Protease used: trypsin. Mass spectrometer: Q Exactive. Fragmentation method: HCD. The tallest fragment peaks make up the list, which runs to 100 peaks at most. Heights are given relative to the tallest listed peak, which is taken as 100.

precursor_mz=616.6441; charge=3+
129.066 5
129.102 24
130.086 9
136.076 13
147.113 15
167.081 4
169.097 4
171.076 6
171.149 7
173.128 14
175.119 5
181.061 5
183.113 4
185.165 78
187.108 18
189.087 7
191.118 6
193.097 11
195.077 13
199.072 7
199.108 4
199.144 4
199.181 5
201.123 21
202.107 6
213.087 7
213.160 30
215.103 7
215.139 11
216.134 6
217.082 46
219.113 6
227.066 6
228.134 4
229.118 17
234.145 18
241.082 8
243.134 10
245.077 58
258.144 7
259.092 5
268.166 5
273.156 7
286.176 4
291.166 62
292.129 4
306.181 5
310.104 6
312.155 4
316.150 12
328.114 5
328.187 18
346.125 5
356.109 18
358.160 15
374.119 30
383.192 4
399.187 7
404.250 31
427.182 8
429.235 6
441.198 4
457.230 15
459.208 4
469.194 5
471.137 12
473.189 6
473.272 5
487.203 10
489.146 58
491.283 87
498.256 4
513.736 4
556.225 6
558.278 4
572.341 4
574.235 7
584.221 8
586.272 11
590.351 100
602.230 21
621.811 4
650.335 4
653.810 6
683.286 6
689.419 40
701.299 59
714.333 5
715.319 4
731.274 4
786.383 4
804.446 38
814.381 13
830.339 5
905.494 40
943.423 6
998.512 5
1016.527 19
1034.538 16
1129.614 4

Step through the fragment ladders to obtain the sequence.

The uncharged mass of the precursor at m/z 616.6441 (3+) is 1846.910 Da.

y series, reading in from the C-terminus, initial value water plus a proton (19.018):
y1 147.113: +128.095 = K
y2 234.145: +87.032 = S
y3 291.166: +57.021 = G
y4 404.250: +113.084 = L/I
y5 491.283: +87.033 = S
y6 590.351: +99.068 = V
y7 689.419: +99.068 = V
y8 804.446: +115.027 = D
y9 905.494: +101.048 = T
y10 1034.538: +129.044 = a mass that would fit E
Remaining mass between the last y ion and MH+: 813.38 = a stretch that the mass alone does not identify

b series (read from the N-terminus; start 1.007, a proton):
b2 213.160: +212.153 = tentatively L/I + V, order unknown
b3 328.187: +115.027 = D
b4 457.230: +129.043 = E
b5 586.272: +129.042 = E
b6 701.299: +115.027 = D
b7 814.381: +113.082 = L/I
b8 943.423: +129.042 = a mass that would fit E

Combined: [gap 212.153]DEEDL[gap 129.042]TDVVSLGSK. These steps give only the mass of each gap. I and L are not distinguished.

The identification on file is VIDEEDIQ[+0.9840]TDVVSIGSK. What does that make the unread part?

212.153 = VI (calculated 212.152)
129.042 = Q[+0.9840] (calculated 129.043)
The whole peptide comes to 1846.905 Da, against 1846.910 measured.

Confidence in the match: near certain, 99%
Fragment ions: [(129.102, "y1-H2O"), (130.086, "y1-NH3"), (147.113, "y1"), (169.097, "internal VS-H2O"), (171.149, "internal VV-CO"), (173.128, "internal SI-CO"), (183.113, "internal SI-H2O"), (185.165, "a2"), (187.108, "internal VS"), (189.087, "internal TD-CO"), (199.072, "internal TD-H2O"), (199.144, "internal VV"), (201.123, "internal SI"), (213.160, "b2"), (215.103, "internal DV"), (215.139, "internal IQ[+0.9840]-CO"), (216.134, "y2-H2O"), (217.082, "internal TD"), (227.066, "internal DE-H2O"), (229.118, "internal ID"), (234.145, "y2"), (241.082, "internal EE-H2O"), (243.134, "internal IQ[+0.9840]"), (245.077, "internal DE"), (258.144, "internal SIG"), (259.092, "internal EE"), (268.166, "internal VVS-H2O"), (273.156, "y3-H2O"), (286.176, "internal VVS"), (291.166, "y3"), (316.150, "internal TDV"), (328.114, "internal Q[+0.9840]TD-H2O"), (328.187, "b3"), (346.125, "internal Q[+0.9840]TD"), (356.109, "internal DEE-H2O"), (358.160, "internal IDE"), (374.119, "internal DEE"), (404.250, "y4"), (429.235, "a4"), (457.230, "b4"), (459.208, "internal DIQ[+0.9840]T"), (473.272, "y5-H2O"), (487.203, "internal IDEE"), (489.146, "internal DEED"), (491.283, "y5"), (558.278, "a5"), (572.341, "y6-H2O"), (586.272, "b5"), (590.351, "y6"), (683.286, "b6-H2O"), (689.419, "y7"), (701.299, "b6"), (786.383, "a7"), (804.446, "y8"), (814.381, "b7"), (905.494, "y9"), (943.423, "b8"), (1016.527, "y10-H2O"), (1034.538, "y10"), (1129.614, "y11-H2O")]